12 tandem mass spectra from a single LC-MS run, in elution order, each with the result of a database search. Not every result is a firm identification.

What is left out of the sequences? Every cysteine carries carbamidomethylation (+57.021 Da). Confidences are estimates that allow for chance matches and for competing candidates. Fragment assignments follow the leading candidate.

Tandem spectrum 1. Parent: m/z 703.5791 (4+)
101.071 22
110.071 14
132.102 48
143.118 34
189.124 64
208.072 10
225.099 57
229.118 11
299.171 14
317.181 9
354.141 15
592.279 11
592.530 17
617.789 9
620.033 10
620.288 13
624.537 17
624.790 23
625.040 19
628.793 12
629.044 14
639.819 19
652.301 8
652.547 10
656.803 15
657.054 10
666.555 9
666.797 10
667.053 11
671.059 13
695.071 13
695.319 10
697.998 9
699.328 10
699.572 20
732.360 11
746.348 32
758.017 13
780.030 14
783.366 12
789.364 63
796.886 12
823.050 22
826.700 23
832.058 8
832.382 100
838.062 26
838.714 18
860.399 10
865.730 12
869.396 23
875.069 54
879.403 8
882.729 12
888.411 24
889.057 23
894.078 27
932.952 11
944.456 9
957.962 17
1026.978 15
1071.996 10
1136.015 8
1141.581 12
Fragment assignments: b21^3 (832.382) | y2 (189.124) | b20^3 (789.364) | b2 (225.099) | b22^3 (875.069) | y1 (132.102) | b19^3 (746.348) | b23^3 (894.078) | immonium Q (101.071) | b10^2 (639.819) | b16^2 (957.962) | b3 (354.141) | immonium H (110.071) | y3-H2O (299.171) | b13^2 (796.886) | b9 (1141.581) | int EV (229.118) | b12^2 (732.360) | parent-NH3^4 (699.328) | y3 (317.181) | y8-H2O (879.403)
What it could be:
1) SHEVYRQQLHGQEQGHHGQEEQGL, probability 99%
Taxon: Homo sapiens
Peptide ends: one end was not made by the enzyme

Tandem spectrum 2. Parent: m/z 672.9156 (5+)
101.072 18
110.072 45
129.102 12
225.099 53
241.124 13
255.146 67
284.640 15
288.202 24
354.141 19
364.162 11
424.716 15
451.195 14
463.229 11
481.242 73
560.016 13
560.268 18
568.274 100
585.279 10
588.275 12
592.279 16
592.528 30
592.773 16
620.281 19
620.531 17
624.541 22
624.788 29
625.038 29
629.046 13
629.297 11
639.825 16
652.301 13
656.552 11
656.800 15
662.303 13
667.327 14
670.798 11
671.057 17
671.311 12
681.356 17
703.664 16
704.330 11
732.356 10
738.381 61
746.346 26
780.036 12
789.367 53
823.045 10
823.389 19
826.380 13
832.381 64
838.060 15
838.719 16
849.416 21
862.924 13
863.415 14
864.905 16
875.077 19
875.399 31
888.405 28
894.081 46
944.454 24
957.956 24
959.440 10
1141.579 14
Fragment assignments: y5 (568.274) | y4 (481.242) | y2 (255.146) | b21^3 (832.381) | y7 (738.381) | b20^3 (789.367) | b2 (225.099) | b23^3 (894.081) | immonium H (110.072) | b19^3 (746.346) | b16^2 (957.956) | y8-NH3 (849.416) | b3 (354.141) | b22^3 (875.077) | immonium Q (101.072) | y6 (681.356) | b18^3 (703.664) | b10^2 (639.825) | y8-H2O^2 (424.716) | y5^2 (284.640) | b9 (1141.579) | int SPEH (451.195) | y4^2 (241.124) | int PEH (364.162) | y4-H2O (463.229) | b12^2 (732.356)
What it could be:
1) SHEVYRQQLHGQEQGHHGQEEQGLSPEHV, probability 99%
Taxon: Homo sapiens
Peptide ends: one end was not made by the enzyme

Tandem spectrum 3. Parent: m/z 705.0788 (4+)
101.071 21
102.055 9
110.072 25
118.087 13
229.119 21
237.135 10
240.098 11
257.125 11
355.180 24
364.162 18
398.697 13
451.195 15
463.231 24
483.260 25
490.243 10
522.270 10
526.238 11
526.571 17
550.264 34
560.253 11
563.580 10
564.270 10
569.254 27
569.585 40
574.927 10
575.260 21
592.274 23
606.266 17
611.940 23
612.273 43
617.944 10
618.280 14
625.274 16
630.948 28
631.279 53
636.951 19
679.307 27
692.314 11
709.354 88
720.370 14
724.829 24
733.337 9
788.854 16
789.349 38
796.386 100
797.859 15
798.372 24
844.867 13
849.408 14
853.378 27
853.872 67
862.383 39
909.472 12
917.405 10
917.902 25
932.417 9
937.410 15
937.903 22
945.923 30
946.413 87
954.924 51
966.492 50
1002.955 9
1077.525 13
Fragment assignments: y7 (796.386) | y6 (709.354) | b17-NH3^2 (946.413) | b15-NH3^2 (853.872) | b17^2 (954.924) | y9 (966.492) | b15^2 (862.383) | b14-NH3^2 (789.349) | b17-H2O^2 (945.923) | b15-H2O^2 (853.378) | y4 (483.260) | immonium H (110.072) | b16-NH3^2 (917.902) | int PEHV (463.231) | b13-NH3^2 (724.829) | y6^2 (355.180) | int PEHVE (592.274) | b15^3 (575.260) | y2-H2O (229.119) | a1 (101.071) | b17^3 (636.951) | int PEH (364.162) | b14-H2O^2 (788.854) | b14^2 (797.859) | int SPEH (451.195) | b16^3 isotope (618.280) | y7^2 (398.697) | y10-NH3 (1077.525) | y1 (118.087) | y8 (909.472) | b2-NH3 (240.098) | b2 (257.125) | b16-H2O^2 (917.405) | b4-NH3 (490.243) | int HV (237.135) | b16^3 (617.944) | b18-NH3^2 (1002.955) | b13^2 (733.337) | b8-NH3 (932.417) | immonium E (102.055)
What it could be:
1) QQLHGQEQGHHGQEEQGLSPEHVEV, probability 90%
Taxon: Homo sapiens
Peptide ends: one end was not made by the enzyme

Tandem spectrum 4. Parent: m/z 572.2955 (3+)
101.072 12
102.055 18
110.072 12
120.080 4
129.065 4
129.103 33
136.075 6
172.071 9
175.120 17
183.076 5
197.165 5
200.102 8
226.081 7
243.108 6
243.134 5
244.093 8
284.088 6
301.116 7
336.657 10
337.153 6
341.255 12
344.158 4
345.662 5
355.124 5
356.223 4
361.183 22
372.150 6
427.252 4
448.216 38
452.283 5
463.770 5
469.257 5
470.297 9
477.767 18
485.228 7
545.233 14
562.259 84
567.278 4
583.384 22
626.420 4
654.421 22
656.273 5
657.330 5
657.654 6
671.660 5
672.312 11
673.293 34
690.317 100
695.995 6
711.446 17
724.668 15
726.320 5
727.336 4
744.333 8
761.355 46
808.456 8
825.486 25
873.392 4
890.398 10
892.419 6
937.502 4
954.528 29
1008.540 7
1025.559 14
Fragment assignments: y6 (690.317) | y5 (562.259) | y7 (761.355) | y4 (448.216) | y6-NH3 (673.293) | b9 (954.528) | b8 (825.486) | y3 (361.183) | b6 (654.421) | b5 (583.384) | immonium E (102.055) | b9^2 (477.767) | y1 (175.120) | b7 (711.446) | b10 (1025.559) | y5-NH3 (545.233) | b3 (341.255) | immonium Q (101.072) | y6-H2O (672.312) | y8 (890.398) | y6-H2O^2 (336.657) | int GN (172.071) | b4 (470.297) | int AQ (200.102) | int NE (244.093) | y7-NH3 (744.333) | b8-NH3 (808.456) | int NE-H2O (226.081) | b10-NH3 (1008.540) | int GNE (301.116) | int AGNE (372.150) | y6-NH3^2 (337.153) | int QN (243.108) | y6^2 (345.662) | int LE (243.134) | b9-NH3^2 (469.257) | b4-H2O (452.283) | int AG (129.065) | b7^2 (356.223) | b9-NH3 (937.502) | y3-NH3 (344.158)
What it could be:
1) KVLELAGNEAQNSGER, probability 99%
Taxon: Homo sapiens
Peptide ends: one end was not made by the enzyme

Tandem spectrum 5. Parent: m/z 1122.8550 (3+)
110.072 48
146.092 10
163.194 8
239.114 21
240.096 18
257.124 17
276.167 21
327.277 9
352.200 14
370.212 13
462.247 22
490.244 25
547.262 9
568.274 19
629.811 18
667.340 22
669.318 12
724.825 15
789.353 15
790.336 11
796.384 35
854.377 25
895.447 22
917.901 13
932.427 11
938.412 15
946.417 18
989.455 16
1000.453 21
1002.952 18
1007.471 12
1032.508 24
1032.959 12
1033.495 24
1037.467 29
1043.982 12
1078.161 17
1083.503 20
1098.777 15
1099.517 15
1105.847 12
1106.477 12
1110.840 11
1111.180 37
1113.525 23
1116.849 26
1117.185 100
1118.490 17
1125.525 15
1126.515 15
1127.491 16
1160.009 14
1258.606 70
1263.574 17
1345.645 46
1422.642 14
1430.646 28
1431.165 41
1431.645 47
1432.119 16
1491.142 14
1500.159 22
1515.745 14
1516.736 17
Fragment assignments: parent-NH3^3 (1117.185) | y10 (1258.606) | immonium H (110.072) | y11 (1345.645) | y6 (796.384) | y25^2 (1430.646) | parent-H2O^3 (1116.849) | b4-NH3 (490.244) | y8 (1032.508) | y5 (667.340) | y7 (895.447) | y2 (276.167) | b2-H2O (239.114) | y4 (568.274) | b18-NH3^2 (1002.952) | b2-NH3 (240.096) | y10^2 (629.811) | b17-NH3^2 (946.417) | y13 isotope (1516.736) | b2 (257.124) | b11-NH3 (1263.574) | b9-NH3 (989.455) | b10-NH3 (1126.515) | b10-H2O (1125.525) | b13-NH3^2 (724.825) | b14-NH3^2 (789.353) | b3-H2O (352.200) | y13 (1515.745) | b3 (370.212) | b16-NH3^2 (917.901) | b12^2 (669.318) | y18^2 (1043.982) | b8-NH3 (932.427) | b5-NH3 (547.262)
What it could be:
1) QQLHGQEQGHHGQEEQGLSPEHVEVYERT, probability 99%
Taxon: Homo sapiens
Peptide ends: one end was not made by the enzyme

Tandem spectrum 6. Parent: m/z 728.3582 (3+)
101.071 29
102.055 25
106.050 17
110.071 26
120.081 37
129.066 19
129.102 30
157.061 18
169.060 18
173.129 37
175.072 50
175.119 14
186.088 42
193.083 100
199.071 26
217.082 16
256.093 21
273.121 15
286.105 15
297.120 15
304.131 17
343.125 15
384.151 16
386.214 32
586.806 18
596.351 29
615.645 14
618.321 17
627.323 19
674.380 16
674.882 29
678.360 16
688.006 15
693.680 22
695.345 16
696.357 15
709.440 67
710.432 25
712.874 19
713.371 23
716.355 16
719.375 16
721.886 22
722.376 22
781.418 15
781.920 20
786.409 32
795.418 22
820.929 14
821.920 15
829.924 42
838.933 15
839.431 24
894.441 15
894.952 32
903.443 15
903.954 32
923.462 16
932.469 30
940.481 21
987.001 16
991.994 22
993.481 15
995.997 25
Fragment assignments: y2 (193.083) | b6 (709.440) | y2-H2O (175.072) | b15-H2O^2 (829.924) | int GQ (186.088) | immonium F (120.081) | b16-NH3^2 (894.952) | b3 (386.214) | b14-H2O^2 (786.409) | b5 (596.351) | a1 (101.071) | int SQ(deam)-H2O (199.071) | b18^2 (995.997) | immonium E (102.055) | b15^2 isotope (839.431) | b13-NH3^2 (713.371) | b13^2 (721.886) | b14^2 (795.418) | b13-H2O^2 (712.874) | y1 (106.050) | b17-NH3^2 (923.462) | b12^2 (678.360) | int SQ(deam) (217.082) | b18-H2O^2 (987.001) | int GQS (273.121) | b16^2 (903.443) | b15^2 (838.933) | b16-H2O^2 (894.441)
What it could be:
1) QTRPILKEQSSSSFSQ(deam)GQSS, probability 70%
2) QTRPILKEQSSSSFSQGQ(deam)SS, probability 25%
Taxon: Homo sapiens

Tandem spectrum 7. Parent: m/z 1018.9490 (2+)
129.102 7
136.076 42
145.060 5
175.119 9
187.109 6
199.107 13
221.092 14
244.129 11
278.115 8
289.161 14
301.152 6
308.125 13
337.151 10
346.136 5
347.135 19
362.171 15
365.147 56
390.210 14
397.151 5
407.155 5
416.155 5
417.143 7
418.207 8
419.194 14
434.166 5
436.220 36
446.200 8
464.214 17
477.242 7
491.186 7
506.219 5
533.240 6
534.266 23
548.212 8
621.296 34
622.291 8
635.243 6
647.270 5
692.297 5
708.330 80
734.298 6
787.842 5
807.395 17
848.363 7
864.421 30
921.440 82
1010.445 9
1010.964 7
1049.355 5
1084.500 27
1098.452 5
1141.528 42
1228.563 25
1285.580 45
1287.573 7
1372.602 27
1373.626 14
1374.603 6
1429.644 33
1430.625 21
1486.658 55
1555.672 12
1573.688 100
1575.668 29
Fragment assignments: y19 (1573.688) | y11 (921.440) | y8 (708.330) | b4 (365.147) | y18 (1486.658) | y15 (1285.580) | immonium Y (136.076) | y13 (1141.528) | a5 (436.220) | y7 (621.296) | y17 (1429.644) | y10 (864.421) | y12 (1084.500) | y16 (1372.602) | y14 (1228.563) | y6 (534.266) | b4-H2O (347.135) | b5 (464.214) | y9 (807.395) | y3 (289.161) | int GY (221.092) | y4 (390.210) | b3 (308.125) | y19-H2O (1555.672) | int GVS (244.129) | a4 (337.151) | y1 (175.119) | parent-NH3^2 (1010.445) | b5-H2O (446.200) | int GYG (278.115) | y5 (477.242) | b6-H2O (533.240) | int GVSG (301.152) | int VS (187.109) | b13-H2O (1098.452) | b8-H2O (647.270) | b2 (145.060)
What it could be:
1) SGYGVSGGSGSGYGGVSSGSTGGR, probability 99%
Taxon: Homo sapiens
Peptide ends: one end was not made by the enzyme

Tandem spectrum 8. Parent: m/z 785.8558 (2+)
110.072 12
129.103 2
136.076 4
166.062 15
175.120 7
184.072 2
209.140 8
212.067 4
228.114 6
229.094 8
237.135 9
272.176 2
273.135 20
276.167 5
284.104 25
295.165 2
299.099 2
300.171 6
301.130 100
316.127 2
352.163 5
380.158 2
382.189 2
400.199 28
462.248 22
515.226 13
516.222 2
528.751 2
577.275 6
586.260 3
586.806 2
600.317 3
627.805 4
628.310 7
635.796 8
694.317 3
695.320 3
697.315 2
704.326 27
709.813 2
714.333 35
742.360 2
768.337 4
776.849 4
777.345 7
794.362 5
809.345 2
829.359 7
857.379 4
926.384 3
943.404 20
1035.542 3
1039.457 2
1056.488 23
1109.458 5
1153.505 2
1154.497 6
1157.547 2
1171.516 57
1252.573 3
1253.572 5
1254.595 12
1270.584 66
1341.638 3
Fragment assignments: b2 (301.130) | y10 (1270.584) | y9 (1171.516) | y5 (714.333) | b3 (400.199) | y11^2 (704.326) | y8 (1056.488) | y3 (462.248) | y7 (943.404) | a2 (273.135) | b4 (515.226) | immonium H (110.072) | int HV (237.135) | int HV-CO (209.140) | y10^2 (635.796) | b5 (628.310) | parent-NH3^2 (777.345) | y1 (175.120) | y6 (829.359) | y9-NH3 (1154.497) | y4 (577.275) | int HVD (352.163) | y2 (276.167) | b9 (1109.458) | immonium Y (136.076) | parent-H2O^2 (776.849) | b7 (857.379) | a5 (600.317) | y11-H2O^2 (695.320) | y9^2 (586.260) | y10-H2O (1252.573) | y7-NH3 (926.384) | b3-H2O (382.189) | y9-H2O (1153.505) | y8^2 (528.751) | y8-NH3 (1039.457) | b6 (742.360)
What it could be:
1) YHVDINDHDWTR, probability 99%
Taxon: Homo sapiens
Peptide ends: one end was not made by the enzyme

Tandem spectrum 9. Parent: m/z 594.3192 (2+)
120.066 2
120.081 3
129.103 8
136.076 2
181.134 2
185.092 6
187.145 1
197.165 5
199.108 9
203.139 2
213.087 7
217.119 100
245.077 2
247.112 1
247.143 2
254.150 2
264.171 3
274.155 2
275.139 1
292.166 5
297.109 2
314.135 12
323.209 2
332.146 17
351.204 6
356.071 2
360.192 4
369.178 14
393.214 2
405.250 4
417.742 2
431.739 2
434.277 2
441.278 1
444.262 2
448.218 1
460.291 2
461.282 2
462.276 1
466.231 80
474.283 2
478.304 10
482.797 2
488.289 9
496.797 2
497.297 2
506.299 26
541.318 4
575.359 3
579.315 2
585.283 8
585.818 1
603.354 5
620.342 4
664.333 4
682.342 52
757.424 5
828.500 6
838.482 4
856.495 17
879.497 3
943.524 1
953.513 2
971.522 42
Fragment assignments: y2 (217.119) | int PPGVD (466.231) | y7 (682.342) | b9 (971.522) | b4 (506.299) | b8 (856.495) | y3 (332.146) | int PGVD (369.178) | y3-H2O (314.135) | a4 (478.304) | b4-H2O (488.289) | y2-H2O (199.108) | int DP (213.087) | int DP-CO (185.092) | a8 (828.500) | int PPGV (351.204) | b7 (757.424) | b2 (292.166) | b5 (603.354) | y7-H2O (664.333) | b8-H2O (838.482) | a2 (264.171) | a5 (575.359) | b9-H2O (953.513) | b3 (393.214) | y1 (120.066) | immonium Y (136.076) | int PGV (254.150) | b2-H2O (274.155) | a9 (943.524) | b2-NH3 (275.139)
What it could be:
1) KYTLPPGVDPT, probability 99%
Taxon: Homo sapiens
Peptide ends: one end was not made by the enzyme

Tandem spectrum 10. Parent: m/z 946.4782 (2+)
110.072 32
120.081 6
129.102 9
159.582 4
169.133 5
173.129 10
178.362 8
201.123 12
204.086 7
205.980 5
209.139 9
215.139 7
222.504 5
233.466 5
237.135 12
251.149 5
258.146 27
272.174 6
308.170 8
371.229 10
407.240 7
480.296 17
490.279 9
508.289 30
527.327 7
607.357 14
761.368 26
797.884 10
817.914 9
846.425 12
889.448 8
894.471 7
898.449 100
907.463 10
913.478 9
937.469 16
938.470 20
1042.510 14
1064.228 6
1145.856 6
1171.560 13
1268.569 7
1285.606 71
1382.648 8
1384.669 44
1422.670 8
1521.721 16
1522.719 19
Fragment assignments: y11 (1285.606) | y12 (1384.669) | immonium H (110.072) | b5 (508.289) | b3 (258.146) | b13^2 (761.368) | b13 isotope (1522.719) | a5 (480.296) | b13 (1521.721) | parent-H2O^2 (937.469) | b6 (607.357) | y9 (1042.510) | y10 (1171.560) | y15^2 (846.425) | int HV (237.135) | b2 (201.123) | a2 (173.129) | b4 (371.229) | int HV-CO (209.139) | y14^2 (817.914) | b5-H2O (490.279) | y8 (913.478) | int GLH (308.170) | y5 (527.327) | int GLHV (407.240) | y11-NH3 (1268.569) | int LH (251.149)
What it could be:
1) SLGLHVNEEEQERPVGV, probability 99%
Taxon: Homo sapiens
Peptide ends: one end was not made by the enzyme

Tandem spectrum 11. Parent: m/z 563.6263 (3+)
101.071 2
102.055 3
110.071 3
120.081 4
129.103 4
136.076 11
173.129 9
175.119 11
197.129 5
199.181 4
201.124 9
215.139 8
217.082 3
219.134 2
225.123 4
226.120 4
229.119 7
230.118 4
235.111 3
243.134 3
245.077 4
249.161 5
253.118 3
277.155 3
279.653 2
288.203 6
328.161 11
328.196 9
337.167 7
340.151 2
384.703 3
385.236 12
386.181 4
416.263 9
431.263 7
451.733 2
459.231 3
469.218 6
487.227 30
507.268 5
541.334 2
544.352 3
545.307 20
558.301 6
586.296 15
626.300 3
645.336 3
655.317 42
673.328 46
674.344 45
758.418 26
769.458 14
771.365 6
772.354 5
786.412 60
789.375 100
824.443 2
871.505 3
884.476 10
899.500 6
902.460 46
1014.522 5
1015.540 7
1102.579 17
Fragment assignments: y13-NH3^2 (655.317) | b11-NH3^2 (487.227) | y4 (586.296) | y1 (175.119) | y8 (884.476) | y3^2 (225.123) | immonium H (110.071)
What it could be:
1) KHPGGRGN(deam)AGGLHHHR, probability 20%
2) KHPGGRGNAGGLHHHR selected as M+1, probability 10%

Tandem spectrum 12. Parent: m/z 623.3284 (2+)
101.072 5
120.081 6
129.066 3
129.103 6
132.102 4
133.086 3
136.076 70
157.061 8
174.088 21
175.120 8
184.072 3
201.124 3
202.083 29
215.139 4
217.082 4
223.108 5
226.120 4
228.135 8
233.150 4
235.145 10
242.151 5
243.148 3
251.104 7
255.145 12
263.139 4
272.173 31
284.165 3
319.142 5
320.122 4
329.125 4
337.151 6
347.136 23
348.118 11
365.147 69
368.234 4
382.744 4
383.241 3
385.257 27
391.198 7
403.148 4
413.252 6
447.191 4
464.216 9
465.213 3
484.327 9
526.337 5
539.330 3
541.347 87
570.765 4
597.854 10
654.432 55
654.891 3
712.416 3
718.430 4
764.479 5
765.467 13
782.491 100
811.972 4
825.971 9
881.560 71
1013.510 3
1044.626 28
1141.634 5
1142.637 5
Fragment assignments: a3 (272.173) | a4 (385.257) | b4 (413.252) | b5 (526.337) | y1 (132.102) | y2 (233.150) | y2-H2O (215.139) | b2-NH3 (226.120) | b9 (1013.510) | b2 (243.148) | b6 (712.416)
What it could be:
1) NKGIIWGEDTL, probability 80%

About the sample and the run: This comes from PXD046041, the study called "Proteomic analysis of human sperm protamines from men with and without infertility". The origin of the sample is Homo sapiens. Experimental condition: material: sperm; extract: acid-extracted protamines, gel bands of protamine 1 and 2. The digestion used trypsin. The spectra were recorded on Orbitrap Fusion Lumos.